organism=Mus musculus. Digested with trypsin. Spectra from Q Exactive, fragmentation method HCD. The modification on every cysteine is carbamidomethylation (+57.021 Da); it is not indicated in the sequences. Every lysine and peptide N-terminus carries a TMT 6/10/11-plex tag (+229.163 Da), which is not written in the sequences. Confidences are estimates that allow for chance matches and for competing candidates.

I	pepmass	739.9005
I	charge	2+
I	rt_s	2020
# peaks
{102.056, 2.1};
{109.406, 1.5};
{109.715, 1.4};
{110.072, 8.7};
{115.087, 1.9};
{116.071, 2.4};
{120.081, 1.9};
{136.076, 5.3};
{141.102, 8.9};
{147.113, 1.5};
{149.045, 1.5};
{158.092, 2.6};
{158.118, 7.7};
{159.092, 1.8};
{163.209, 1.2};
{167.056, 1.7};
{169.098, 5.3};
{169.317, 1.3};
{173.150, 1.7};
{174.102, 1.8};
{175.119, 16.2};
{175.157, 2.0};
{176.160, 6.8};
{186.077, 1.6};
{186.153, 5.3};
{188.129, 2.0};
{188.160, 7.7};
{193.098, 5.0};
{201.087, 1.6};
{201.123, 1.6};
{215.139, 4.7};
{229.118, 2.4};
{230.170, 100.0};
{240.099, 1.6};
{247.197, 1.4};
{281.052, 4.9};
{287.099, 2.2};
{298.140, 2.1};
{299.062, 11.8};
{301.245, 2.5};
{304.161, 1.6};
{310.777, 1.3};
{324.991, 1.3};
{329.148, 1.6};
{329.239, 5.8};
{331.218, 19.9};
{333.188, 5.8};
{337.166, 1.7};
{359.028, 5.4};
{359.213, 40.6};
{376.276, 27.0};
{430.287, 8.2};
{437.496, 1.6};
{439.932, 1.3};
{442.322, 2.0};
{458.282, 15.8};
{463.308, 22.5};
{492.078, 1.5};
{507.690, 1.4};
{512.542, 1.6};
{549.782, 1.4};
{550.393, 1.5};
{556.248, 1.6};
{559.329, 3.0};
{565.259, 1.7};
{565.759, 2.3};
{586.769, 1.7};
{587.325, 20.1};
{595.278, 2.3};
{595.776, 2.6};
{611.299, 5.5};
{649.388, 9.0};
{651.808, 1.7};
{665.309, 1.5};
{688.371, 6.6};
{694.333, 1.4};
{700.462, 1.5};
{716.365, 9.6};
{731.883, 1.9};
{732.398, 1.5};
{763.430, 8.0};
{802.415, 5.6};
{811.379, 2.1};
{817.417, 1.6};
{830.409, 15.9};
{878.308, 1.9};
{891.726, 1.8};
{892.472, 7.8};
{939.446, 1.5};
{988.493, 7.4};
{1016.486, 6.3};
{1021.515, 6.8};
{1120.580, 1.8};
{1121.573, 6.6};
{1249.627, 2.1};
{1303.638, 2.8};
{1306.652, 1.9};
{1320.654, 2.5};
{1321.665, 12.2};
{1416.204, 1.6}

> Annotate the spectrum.
- 102.056: immonium E
- 159.092: immonium W
- 230.170: intact tag
- 331.218: a1+
- 359.213: b1+
- 376.276: y1+
- 430.287: a2+
- 458.282: b2+
- 463.308: y2+
- 559.329: a3+
- 587.325: b3+
- 649.388: y3+
- 688.371: a4+
- 716.365: b4+
- 763.430: y4+
- 802.415: a5+
- 830.409: b5+
- 892.472: y5+
- 988.493: a6+
- 1016.486: b6+
- 1021.515: y6+
- 1120.580: y7+

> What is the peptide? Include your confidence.
EVEENWSK 99%

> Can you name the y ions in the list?
y1, y2, y3, y4, y5, y6 and y7.

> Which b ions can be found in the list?
b1, b2, b3, b4, b5 and b6.

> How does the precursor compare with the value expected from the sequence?
The m/z calculates to 739.8982, so the error is +3.1 ppm.

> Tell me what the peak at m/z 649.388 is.
For m/z 649.388, the assignment is y3+: the last 3 residues (WSK), charge 1+.